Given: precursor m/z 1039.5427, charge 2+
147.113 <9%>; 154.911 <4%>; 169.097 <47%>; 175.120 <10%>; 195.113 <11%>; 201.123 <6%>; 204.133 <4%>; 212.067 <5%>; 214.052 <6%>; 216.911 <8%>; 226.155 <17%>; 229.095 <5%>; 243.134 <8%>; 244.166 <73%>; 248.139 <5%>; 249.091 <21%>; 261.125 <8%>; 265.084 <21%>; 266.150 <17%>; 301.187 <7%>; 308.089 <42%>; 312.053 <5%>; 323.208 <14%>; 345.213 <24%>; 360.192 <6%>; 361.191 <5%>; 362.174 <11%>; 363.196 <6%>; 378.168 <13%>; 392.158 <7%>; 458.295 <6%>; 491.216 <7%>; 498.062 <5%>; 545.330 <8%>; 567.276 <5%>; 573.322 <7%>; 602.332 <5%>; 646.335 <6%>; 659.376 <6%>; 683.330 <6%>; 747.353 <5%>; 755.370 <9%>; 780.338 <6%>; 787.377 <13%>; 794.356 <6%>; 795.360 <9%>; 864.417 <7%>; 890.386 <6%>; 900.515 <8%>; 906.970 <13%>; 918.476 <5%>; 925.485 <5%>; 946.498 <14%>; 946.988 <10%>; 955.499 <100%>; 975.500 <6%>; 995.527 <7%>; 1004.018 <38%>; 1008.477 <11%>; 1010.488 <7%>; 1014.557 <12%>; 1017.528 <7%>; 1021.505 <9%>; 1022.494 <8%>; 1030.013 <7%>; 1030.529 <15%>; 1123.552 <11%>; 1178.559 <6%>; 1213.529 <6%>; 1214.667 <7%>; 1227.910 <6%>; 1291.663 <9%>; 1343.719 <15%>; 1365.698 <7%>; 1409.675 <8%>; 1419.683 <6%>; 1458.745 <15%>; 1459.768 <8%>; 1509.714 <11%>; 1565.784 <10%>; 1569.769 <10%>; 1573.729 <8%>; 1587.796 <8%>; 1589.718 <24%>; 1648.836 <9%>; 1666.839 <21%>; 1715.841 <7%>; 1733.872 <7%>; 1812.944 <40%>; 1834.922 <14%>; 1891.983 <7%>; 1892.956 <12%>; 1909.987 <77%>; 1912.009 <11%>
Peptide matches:
- APPPKEDESLNIQNSLTPK: 99%
Modified residues: none
Calculated mass: 2077.0691 Da
Mass error: +0.8 ppm
Protein: Chondroitin sulfate proteoglycan 5 isoform X1 (cspg5a, A0A8M3B1Y9)
Location: 492-510
Peak assignments: 147.113 y1+ +K; 244.166 y2+ +P; 345.213 y3+ +T; 458.295 y4+ +L; 545.330 y5+ +S; 659.376 y6+ +N; 900.515 y8+ +IQ; 1014.557 y9+ +N; 1214.667 y11+ +SL; 1343.719 y12+ +E; 1458.745 y13+ +D; 1587.796 y14+ +E; 1812.944 y16+ +PK; 906.970 y16++; 1909.987 y17+ +P; 955.499 y17++; 1004.018 y18++ +P; 169.097 b2+ +AP; 266.150 b3+ +P; 864.417 b8+; 1178.559 b11+ +SLN; 1291.663 b12+ +I; 646.335 b12++; 1733.872 b16+; 1834.922 b17+ +T; 226.155 y2-H2O+; 1569.769 y14-H2O+; 1891.983 y17-H2O+; 1892.956 y17-NH3+; 946.498 y17-H2O++; 946.988 y17-NH3++; 248.139 b3-H2O+; 602.332 b6-H2O+; 1030.529 precursor-H2O++; 195.113 internal-PP; 201.123 internal-SL; 323.208 internal-PPK; 567.276 internal-PPKED

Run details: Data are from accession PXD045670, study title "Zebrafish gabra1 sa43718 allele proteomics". The sample originates from Danio rerio. Proteomics of whole brain homogenates from zebrafish larvae carrying the gabra1 sa43718 nonsense allele compared with wildtype siblings. Pools of nine brains per genotype with two biological replicates were analysed to find proteins with abnormal expression after loss of gabra1 function. Experimental condition: material: whole brain homogenate. Digest: trypsin. The spectra were recorded on Q Exactive.